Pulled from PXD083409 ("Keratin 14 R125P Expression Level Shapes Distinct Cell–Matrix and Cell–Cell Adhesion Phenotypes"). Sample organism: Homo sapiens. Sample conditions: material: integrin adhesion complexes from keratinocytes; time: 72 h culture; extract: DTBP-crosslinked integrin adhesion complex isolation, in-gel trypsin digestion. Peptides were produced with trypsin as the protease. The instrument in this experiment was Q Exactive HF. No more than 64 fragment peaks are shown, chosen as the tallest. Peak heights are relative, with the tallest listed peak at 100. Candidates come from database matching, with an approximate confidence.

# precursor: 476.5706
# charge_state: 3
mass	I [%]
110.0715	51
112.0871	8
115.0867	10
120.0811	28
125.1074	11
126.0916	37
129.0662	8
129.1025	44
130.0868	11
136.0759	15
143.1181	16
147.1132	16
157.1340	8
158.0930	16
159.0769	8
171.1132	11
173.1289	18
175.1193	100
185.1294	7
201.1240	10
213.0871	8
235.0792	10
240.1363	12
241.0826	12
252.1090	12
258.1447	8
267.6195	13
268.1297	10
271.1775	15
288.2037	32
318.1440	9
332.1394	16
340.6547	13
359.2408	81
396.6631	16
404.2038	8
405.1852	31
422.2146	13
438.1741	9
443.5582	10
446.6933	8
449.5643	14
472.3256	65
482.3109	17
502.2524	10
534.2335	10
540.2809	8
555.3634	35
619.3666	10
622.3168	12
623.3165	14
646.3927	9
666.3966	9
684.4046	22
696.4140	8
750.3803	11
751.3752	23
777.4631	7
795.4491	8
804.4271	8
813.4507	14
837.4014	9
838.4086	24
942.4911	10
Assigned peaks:
mz,ion
175.1193,y1
288.2037,y2
359.2408,y3
472.3256,y4
619.3666,y5
171.1132,b1
422.2146,b3
340.6547,b5^2
158.0930,y1-NH3
271.1775,y2-NH3
555.3634,y5-CH4SO
684.4046,y6-CH4SO
813.4507,y7-CH4SO
942.4911,y8-CH4SO
268.1297,b2-NH3
404.2038,b3-H2O
405.1852,b3-NH3
534.2335,b4-NH3
267.6195,b4-NH3^2
332.1394,b5-NH3^2
396.6631,b6-NH3^2
143.1181,a1
157.1340,int LA-CO
185.1294,int LA
252.1090,int NH
110.0715,imm H
112.0871,imm R-NH3
Sequence: [Acetyl]-KNHEEEM[Oxidation]LALR
Certainty: 0.85
Modified residues: acetylation on the N-terminus and oxidation on M7
Chemical formula: C59H98N18O21S
Precursor mass error: +1.8 ppm
Matched intensity: 57%
Cleavages seen: 8 of 10
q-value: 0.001
Species: Homo sapiens
Neutral mass: 1426.690 Da